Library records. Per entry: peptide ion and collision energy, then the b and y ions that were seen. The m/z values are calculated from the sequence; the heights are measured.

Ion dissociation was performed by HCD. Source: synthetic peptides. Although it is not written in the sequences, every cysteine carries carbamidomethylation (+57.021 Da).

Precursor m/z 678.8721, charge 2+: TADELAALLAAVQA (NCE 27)
173.092 20 b2+
218.114 100 y2+
288.119 13 b3+
317.182 23 y3+
388.219 10 y4+
417.162 16 b4+
459.256 14 y5+
530.246 10 b5+
572.340 20 y6+
601.283 15 b6+
672.320 31 b7+
685.424 7 y7+
756.461 5 y8+
785.404 44 b8+
898.488 37 b9+
969.525 40 b10+
1040.562 28 b11+
1139.631 6 b12+

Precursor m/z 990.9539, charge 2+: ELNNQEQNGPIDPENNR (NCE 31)
175.119 3 y1+
243.134 1 b2+
289.162 5 y2+
403.205 7 y3+
471.220 3 b4+
532.247 2 y4+
599.278 4 b5+
629.300 100 y5+
728.321 3 b6+
744.327 22 y6+
856.380 1 b7+
857.411 1 y7+
954.464 15 y8+
970.422 1 b8+
1011.485 23 y9+
1027.444 1 b9+
1125.528 12 y10+
1237.581 3 b11+
1253.587 7 y11+
1382.630 6 y12+
1510.688 1 y13+

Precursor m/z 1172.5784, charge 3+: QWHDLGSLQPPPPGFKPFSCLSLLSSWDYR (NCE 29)
175.119 13 y1+
315.145 16 b2+
338.182 80 y2+
452.204 17 b3+
453.209 12 y3+
533.259 10 b9++
567.231 15 b4+
680.315 19 b5+
813.353 14 y6+
926.437 12 y7+
929.961 10 y15++
937.453 18 b8+
1065.511 65 b9+
1126.553 21 y9+
1129.059 55 y19++
1162.564 11 b10+
1177.586 35 y20++
1226.112 100 y21++
1475.252 12 y26++
1730.821 28 y14+

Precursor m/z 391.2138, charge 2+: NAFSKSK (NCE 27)
147.113 7 y1+
186.087 29 b2+
234.145 15 y2+
298.674 5 y5++
333.156 8 b3+
334.192 15 y6++
362.240 9 y3+
449.272 41 y4+
596.340 100 y5+
635.315 2 b6+
667.377 28 y6+

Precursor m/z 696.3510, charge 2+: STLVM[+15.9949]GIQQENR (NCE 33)
175.119 12 y1+
189.087 20 b2+
289.162 23 y2+
302.171 37 b3+
394.206 1 y6++
401.239 15 b4+
418.204 14 y3+
496.235 15 y8++
545.769 8 y9++
546.263 32 y4+
548.275 3 b5+
602.311 3 y10++
605.296 2 b6+
674.322 54 y5+
718.380 1 b7+
787.406 13 y6+
844.427 100 y7+
991.463 63 y8+
1090.531 20 y9+
1203.615 4 y10+

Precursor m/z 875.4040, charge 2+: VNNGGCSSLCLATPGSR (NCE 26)
175.119 2 y1+
214.119 5 b2+
262.151 1 y2+
319.172 2 y3+
328.162 4 b3+
385.183 3 b4+
416.225 100 y4+
442.204 2 b5+
517.273 42 y5+
588.310 21 y6+
602.235 2 b6+
689.267 2 b7+
701.394 12 y7+
711.827 1 y14++
768.848 10 y15++
776.299 1 b8+
825.870 6 y16++
861.425 22 y8+
889.383 3 b9+
974.509 11 y9+
1049.414 2 b10+
1061.541 11 y10+
1148.573 14 y11+
1162.498 3 b11+
1233.535 8 b12+
1308.604 7 y12+
1334.583 11 b13+
1365.625 6 y13+
1422.646 7 y14+
1536.689 1 y15+

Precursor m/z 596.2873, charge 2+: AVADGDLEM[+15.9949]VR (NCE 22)
171.113 100 b2+
175.119 11 y1+
242.150 31 b3+
274.187 7 y2+
332.178 1 y5++
357.177 18 b4+
389.692 1 y6++
414.198 4 b5+
418.203 3 y7++
421.223 12 y3+
475.716 5 y8++
511.235 93 y9++
529.225 7 b6+
550.265 27 y4+
560.769 12 y10++
642.309 5 b7+
663.349 17 y5+
771.352 2 b8+
778.376 9 y6+
835.398 31 y7+
918.387 2 b9+
950.425 36 y8+
1017.456 3 b10+
1021.462 80 y9+
1120.530 1 y10+

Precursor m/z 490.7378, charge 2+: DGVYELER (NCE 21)
173.056 7 b2+
175.119 3 y1+
272.124 40 b3+
304.162 5 y2+
355.179 12 y5++
404.714 10 y6++
417.246 11 y3+
433.224 2 y7++
435.187 4 b4+
546.288 26 y4+
564.230 2 b5+
677.314 1 b6+
709.352 100 y5+
808.420 4 y6+
865.441 1 y7+

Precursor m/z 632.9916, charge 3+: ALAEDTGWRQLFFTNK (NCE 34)
147.113 27 y1+
185.128 100 b2+
256.166 15 b3+
261.156 50 y2+
362.203 43 y3+
509.272 26 y4+
527.296 3 y8++
620.335 2 y9++
621.317 2 b11++
648.846 9 y10++
656.340 18 y5+
699.370 41 y11++
756.883 32 y12++
769.424 4 y6+
821.405 30 y13++
856.923 98 y14++
897.483 3 y7+
913.465 4 y15++
1000.485 1 b9+
1053.584 5 y8+
1239.663 1 y9+
1296.685 2 y10+
1512.759 2 y12+

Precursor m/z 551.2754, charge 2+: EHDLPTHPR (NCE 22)
267.109 48 b2+
272.172 20 y2+
382.136 28 b3+
486.754 25 y8++
495.220 43 b4+
607.331 100 y5+
720.415 27 y6+
830.379 9 b7+
835.442 59 y7+